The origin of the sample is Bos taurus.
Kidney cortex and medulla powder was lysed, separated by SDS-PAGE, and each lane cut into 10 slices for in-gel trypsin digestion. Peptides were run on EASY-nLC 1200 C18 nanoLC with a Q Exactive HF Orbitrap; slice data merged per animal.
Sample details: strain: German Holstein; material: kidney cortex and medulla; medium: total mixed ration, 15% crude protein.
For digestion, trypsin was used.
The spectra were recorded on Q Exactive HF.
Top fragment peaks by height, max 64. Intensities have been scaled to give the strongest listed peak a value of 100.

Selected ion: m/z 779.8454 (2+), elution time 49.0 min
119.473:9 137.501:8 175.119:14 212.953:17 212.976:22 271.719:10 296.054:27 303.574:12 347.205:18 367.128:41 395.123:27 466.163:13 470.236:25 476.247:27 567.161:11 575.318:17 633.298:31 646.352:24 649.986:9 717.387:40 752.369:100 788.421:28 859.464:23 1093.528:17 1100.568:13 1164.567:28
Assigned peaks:
| m/z | ion |
|---|---|
| 175.119 | y1 |
| 347.205 | y3 |
| 476.247 | y4 |
| 575.318 | y5 |
| 646.352 | y6 |
| 717.387 | y7 |
| 788.421 | y8 |
| 859.464 | y9 |
| 1093.528 | y11 |
| 1164.567 | y12 |
| 296.054 | b3 |
| 395.123 | b4 |
| 466.163 | b5 |
| 1100.568 | y12-CH4SO |
| 367.128 | a4 |
Possible sequences:
1) C[+47.9847]SGVASM[+15.9949]AAAAVETAR (85%)
Molecular formula: C59H103N19O26S2
Explained intensity: 59%
Backbone bonds with an ion: 11 of 15
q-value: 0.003
Taxon: Bos taurus
Neutral mass: 1557.676 Da